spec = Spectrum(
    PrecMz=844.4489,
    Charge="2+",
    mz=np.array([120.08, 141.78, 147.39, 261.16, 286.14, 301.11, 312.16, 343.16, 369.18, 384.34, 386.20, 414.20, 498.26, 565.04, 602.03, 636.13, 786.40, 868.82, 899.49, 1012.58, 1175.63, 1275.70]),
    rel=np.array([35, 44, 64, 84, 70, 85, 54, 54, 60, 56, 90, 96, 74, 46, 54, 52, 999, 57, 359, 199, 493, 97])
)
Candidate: GADGLVYILPEEGIGGK (prob. 0.90)
PTMs: none
From protein: Actin maturation protease (LOC113492495, A0A7E5VBV4)
Observed mass: 1686.883 Da
Stretches of unproven order: G1-G4, P10-I14, G15-K17
What each peak is: y3 = 261.16 | internal-DGL = 286.14 | b4 = 301.11 | a5 = 386.20 | b5 = 414.20 | y8 = 786.40 | y9 = 899.49 | y10 = 1012.58 | y11 = 1175.63

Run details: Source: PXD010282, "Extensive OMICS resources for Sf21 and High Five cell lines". The study's record names Spodoptera frugiperda and Trichoplusia ni. Experimental condition: strain: High Five; material: cells; extract: tryptic peptides, high pH reversed-phase prefractionated; method: MaxQuant Andromeda peak list, HCD FTMS. The peptides result from digestion with trypsin. The peak lists were processed by MaxQuant, which moves fragments of known charge to their 1+ m/z.